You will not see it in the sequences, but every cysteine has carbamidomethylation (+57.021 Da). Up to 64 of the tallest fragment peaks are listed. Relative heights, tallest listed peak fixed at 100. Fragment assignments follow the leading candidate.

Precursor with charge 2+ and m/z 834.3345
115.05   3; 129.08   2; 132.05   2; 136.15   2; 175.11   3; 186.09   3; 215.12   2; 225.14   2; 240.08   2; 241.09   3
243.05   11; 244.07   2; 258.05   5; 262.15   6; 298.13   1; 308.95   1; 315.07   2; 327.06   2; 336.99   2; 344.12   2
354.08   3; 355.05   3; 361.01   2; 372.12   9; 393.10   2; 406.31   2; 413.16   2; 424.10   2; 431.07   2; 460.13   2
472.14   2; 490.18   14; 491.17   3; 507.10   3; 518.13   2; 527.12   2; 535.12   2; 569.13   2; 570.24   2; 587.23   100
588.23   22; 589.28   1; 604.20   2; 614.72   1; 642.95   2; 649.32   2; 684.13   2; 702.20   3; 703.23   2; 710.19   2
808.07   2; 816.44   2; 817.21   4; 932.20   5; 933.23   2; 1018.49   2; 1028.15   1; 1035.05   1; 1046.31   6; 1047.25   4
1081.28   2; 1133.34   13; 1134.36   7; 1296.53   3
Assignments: y(1) 175.11, y(2) 262.15, y(4) 490.18, y(5) 587.23, y(6) 702.20, y(7) 817.21, y(8) 932.20, y(9) 1046.31, y(10) 1133.34, y(11) 1296.53, b(2) 115.05, b(3) 243.05, b(4) 372.12, b(5) 535.12, y(5)-18 569.13, y(5)-17 570.24, y(6)-18 684.13, b(4)-18 354.08, b(4)-17 355.05, b(5)-17 518.13, a(3) 215.12, a(4) 344.12, a(5) 507.10, y(4) isotope 491.17, y(5) isotope 588.23, y(6) isotope 703.23, y(8) isotope 933.23, y(9) isotope 1047.25, y(10) isotope 1134.36
Interpretation: GGQEYSNDDDPPMSR
Estimated probability: 99%
Modified residues: none
Formula: C66H98N20O29S
Monoisotopic mass: 1666.6529 Da
Protein match: RE70333p (cg1316, Q9VZE4)
Residues: 15-29
Species: Drosophila melanogaster

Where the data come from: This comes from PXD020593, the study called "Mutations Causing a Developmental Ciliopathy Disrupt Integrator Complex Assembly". The study's record names Drosophila melanogaster and Homo sapiens. Sample details: strain: S2. Protein digestion was performed with trypsin. The peptides were measured on Orbitrap Fusion. The fragment scans are low resolution (about ±0.5 m/z).